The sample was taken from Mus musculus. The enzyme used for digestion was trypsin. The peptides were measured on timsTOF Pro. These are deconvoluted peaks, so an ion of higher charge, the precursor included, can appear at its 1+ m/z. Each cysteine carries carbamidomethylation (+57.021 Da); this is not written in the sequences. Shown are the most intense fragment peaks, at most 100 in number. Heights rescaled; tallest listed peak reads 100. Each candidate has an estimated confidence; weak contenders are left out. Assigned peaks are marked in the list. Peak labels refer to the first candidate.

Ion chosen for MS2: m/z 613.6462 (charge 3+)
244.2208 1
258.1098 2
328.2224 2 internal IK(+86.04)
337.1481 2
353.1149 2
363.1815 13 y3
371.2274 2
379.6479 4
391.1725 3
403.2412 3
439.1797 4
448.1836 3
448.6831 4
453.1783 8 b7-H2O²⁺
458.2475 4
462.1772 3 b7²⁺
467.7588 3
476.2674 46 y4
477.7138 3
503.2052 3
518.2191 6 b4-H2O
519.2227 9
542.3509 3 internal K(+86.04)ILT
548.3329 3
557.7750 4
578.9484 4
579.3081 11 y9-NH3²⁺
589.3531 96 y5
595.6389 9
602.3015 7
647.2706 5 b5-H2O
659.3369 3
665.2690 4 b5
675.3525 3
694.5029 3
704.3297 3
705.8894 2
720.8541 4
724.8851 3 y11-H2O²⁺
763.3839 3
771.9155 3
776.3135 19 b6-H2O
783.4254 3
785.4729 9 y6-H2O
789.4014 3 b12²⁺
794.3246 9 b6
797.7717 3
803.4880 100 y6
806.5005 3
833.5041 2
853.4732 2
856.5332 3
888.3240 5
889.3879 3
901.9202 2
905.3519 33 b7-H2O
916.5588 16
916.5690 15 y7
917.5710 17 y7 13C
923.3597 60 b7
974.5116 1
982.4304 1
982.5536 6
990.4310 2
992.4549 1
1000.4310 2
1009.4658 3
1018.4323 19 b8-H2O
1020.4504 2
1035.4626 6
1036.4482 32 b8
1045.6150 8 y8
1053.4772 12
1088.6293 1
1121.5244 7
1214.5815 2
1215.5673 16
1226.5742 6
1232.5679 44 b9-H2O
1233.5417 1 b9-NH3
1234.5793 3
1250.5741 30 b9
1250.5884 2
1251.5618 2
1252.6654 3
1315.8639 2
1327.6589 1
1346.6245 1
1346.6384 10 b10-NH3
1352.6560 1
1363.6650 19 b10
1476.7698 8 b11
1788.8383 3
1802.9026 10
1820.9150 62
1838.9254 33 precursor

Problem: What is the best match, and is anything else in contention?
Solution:
* EDKYEEEIK(+86.04)ILTDK (confidence 0.90)